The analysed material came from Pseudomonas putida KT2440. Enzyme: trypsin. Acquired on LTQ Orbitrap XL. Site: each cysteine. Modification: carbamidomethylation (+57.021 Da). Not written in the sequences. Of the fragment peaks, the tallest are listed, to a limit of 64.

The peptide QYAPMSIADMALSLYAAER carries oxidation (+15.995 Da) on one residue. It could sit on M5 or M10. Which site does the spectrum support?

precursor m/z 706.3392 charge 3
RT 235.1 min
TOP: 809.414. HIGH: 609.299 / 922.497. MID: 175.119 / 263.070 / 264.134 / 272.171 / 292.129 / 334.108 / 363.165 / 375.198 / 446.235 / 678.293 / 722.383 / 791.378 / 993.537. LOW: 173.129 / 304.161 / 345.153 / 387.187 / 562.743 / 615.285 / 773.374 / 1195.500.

b6 at 678.293 and b7 at 791.378 can be matched with the modification on M10, but not with it on M5. The modification lies on M10, hence QYAPMSIADM(ox)ALSLYAAER.

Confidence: fairly confident, 95%
What each peak is: 175.119 (y1) | 263.070 (int. DM(ox)) | 264.134 (a2) | 292.129 (b2) | 304.161 (y2) | 334.108 (int. ADM(ox)) | 345.153 (b3-H2O) | 363.165 (b3) | 375.198 (y3) | 387.187 (int. SIAD) | 446.235 (y4) | 609.299 (y5) | 678.293 (b6) | 722.383 (y6) | 791.378 (b7) | 809.414 (y7) | 922.497 (y8) | 993.537 (y9) | 1195.500 (b11)